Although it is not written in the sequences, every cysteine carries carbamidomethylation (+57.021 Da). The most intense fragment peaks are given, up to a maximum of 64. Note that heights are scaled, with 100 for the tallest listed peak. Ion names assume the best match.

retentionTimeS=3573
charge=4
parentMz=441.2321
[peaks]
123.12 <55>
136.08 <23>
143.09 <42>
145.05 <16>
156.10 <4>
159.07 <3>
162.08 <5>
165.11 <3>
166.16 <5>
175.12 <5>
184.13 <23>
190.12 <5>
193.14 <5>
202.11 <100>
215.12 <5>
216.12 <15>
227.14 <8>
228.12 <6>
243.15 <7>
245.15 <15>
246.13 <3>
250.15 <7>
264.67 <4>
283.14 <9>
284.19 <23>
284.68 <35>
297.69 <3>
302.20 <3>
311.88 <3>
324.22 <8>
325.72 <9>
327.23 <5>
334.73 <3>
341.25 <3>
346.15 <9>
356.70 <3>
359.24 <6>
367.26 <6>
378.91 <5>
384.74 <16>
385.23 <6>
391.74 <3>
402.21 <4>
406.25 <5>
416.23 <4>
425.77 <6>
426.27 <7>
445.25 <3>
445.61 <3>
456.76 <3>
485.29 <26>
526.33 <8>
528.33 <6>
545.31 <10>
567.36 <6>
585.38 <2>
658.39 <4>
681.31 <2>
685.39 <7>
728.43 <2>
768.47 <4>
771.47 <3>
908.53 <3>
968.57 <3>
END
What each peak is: 136.08 = imm Y, 175.12 = y1+, 283.14 = a2+, 359.24 = y3+, 545.31 = y5+, 658.39 = y6+, 771.47 = y7+, 908.53 = y8+
Possible sequences:
- YFSTAFHHILGEAIR, 90%
Monoisotopic mass: 1760.8998 Da | Error: -0.3 ppm | Protein: Uncharacterized protein (Esi_0103_0021, D8LCE7) | Position in protein: 394-408 | Taxon: Ectocarpus siliculosus | Neutral mass: 1760.899 Da

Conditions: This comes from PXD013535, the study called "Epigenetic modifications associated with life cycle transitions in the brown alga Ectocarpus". The sample was obtained from Ectocarpus siliculosus. Recorded for this sample: strain: Ec32; material: histones from isolated nuclei; extract: acid-extracted histones, SDS-PAGE gel band, protease digest. Digestion enzyme: trypsin. Instrument: Q Exactive HF-X; fragmentation: HCD.